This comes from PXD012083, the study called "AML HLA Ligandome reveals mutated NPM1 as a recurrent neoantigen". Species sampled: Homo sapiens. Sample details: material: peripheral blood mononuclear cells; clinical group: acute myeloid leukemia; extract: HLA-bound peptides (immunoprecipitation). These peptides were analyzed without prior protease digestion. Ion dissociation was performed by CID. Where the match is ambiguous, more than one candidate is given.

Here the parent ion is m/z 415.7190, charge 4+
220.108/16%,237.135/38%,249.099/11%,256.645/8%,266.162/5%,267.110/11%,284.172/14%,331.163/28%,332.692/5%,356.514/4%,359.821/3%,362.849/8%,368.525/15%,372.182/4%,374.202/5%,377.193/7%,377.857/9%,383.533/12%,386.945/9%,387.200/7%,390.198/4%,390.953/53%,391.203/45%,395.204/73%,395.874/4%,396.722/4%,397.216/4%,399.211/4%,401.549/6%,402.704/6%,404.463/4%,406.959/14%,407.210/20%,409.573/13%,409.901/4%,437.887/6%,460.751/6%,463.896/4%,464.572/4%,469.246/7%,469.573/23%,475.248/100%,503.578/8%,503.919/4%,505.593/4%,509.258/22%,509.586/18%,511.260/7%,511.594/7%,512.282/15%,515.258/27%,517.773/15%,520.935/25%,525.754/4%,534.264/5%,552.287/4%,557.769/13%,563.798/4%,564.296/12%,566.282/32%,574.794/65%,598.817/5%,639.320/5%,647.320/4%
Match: VHLDKAQQNNVEHK
Probability correct: 99%
Competing matches: -
Molecular formula: C70H114N24O23; Error: -1.2 ppm; Explained intensity: 62%; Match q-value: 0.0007; Protein match: Small ribosomal subunit protein eS7 (RPS7, P62081); Position in protein: 156-169; Taxon: Homo sapiens
Peak assignments: y2 at 284.172, y4 at 512.282, y4²⁺ at 256.645, y9²⁺ at 534.264, y9³⁺ at 356.514, y10³⁺ at 399.211, y12³⁺ at 475.248, y13³⁺ at 520.935, y13⁴⁺ at 390.953, b2 at 237.135, b6²⁺ at 332.692, b7²⁺ at 396.722, b8²⁺ at 460.751, b9²⁺ at 517.773, b10²⁺ at 574.794, b10³⁺ at 383.533, y2-H2O at 266.162, y3-H2O at 395.204, y9-NH3²⁺ at 525.754, b9-NH3²⁺ at 509.258, b10-NH3²⁺ at 566.282, EH-H2O internal at 249.099, EH internal at 267.110, y13⁴⁺ iso1 at 391.203